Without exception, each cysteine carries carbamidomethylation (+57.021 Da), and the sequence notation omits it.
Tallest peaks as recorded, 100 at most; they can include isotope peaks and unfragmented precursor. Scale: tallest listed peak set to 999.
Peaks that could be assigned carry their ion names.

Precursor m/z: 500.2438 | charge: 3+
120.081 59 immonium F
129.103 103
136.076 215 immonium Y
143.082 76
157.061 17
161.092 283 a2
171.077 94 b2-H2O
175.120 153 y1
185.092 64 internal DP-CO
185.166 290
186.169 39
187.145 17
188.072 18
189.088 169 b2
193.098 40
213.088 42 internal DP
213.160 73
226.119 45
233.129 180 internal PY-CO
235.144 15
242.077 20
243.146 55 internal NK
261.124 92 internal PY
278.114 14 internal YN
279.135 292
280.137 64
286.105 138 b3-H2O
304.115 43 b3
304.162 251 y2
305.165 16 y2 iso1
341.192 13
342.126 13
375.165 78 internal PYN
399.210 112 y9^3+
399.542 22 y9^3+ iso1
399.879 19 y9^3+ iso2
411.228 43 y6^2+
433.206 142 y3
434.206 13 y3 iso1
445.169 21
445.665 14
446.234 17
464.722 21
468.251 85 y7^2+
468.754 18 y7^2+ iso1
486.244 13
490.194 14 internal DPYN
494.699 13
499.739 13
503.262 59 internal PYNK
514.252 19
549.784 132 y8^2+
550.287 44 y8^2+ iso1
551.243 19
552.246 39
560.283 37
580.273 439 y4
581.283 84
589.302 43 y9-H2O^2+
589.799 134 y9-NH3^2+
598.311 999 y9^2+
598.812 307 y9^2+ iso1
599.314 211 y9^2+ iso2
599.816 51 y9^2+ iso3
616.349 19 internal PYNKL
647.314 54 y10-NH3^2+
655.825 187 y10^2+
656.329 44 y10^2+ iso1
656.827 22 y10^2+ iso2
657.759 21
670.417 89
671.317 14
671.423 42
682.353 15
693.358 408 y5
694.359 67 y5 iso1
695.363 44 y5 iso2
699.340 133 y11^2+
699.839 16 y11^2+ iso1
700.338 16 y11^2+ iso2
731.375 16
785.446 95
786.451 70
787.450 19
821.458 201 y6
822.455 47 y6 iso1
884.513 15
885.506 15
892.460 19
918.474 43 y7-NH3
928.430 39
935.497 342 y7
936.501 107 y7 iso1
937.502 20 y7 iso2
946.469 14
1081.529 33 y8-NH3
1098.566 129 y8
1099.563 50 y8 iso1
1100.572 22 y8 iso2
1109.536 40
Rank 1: TSDPYNKLFEER, probability 99%
Chemical formula: C66H99N17O23 | Calculated monoisotopic mass: 1497.7100 Da | Observed mass: 1497.710 Da

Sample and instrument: Enzyme used for proteolysis: trypsin. The mass spectrometer used was Q Exactive, with HCD as the fragmentation method.